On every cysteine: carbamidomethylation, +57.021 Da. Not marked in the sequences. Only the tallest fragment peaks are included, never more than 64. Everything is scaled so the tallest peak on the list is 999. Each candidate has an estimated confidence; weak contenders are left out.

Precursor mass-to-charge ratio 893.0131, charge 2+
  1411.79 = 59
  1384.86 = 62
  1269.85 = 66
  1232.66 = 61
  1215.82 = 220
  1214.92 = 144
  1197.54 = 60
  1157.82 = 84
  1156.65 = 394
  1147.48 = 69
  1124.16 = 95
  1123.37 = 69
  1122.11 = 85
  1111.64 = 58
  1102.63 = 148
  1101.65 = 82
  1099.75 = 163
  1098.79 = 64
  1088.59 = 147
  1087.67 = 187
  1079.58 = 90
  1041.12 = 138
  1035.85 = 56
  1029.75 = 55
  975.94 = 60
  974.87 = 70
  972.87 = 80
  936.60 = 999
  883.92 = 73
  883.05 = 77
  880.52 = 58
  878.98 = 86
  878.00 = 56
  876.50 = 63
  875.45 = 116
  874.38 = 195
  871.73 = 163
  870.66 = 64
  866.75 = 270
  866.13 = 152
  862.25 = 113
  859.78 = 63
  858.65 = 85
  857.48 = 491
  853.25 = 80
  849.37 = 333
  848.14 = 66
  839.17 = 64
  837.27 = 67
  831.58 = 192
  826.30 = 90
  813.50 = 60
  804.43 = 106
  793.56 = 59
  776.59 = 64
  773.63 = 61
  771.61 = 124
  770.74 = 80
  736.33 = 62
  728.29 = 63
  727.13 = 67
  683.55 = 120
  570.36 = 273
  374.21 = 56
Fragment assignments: [(374.21, "y3"), (570.36, "y5"), (683.55, "y6"), (936.60, "y9"), (1099.75, "y10"), (1156.65, "y11"), (1269.85, "y12"), (1384.86, "y13"), (849.37, "b8"), (1102.63, "b11"), (1215.82, "b12"), (1411.79, "b14"), (831.58, "b8-H2O"), (1197.54, "b12-H2O"), (1157.82, "y11 isotope")]
First choice: TSVIDLGYPGVLPVLNK
Estimated probability: 0.99
Other possibilities: none found
Monoisotopic mass: 1784.0084 Da
Mass error: +1.8 ppm
Cleavages seen: 8 of 16
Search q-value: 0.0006
Source protein: Aspartyl/glutamyl-tRNA(Asn/Gln) amidotransferase subunit B (gatB, O30509)
Species: Bacillus subtilis
Cleavage: one end was not made by the enzyme
Residues whose order the peaks leave open: T1-I4, P9-V11, P13-V14, L15-K17

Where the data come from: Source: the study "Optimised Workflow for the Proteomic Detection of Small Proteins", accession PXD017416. Sampled organism(s): Bacillus subtilis subsp. subtilis str. 168. Sample conditions: strain: 168 trp+; material: cells (intracellular proteins); extract: Lys-C digest; method: LTQ Orbitrap Elite, CID. The data were collected using CID fragmentation. The fragment scans are low resolution (about ±0.5 m/z).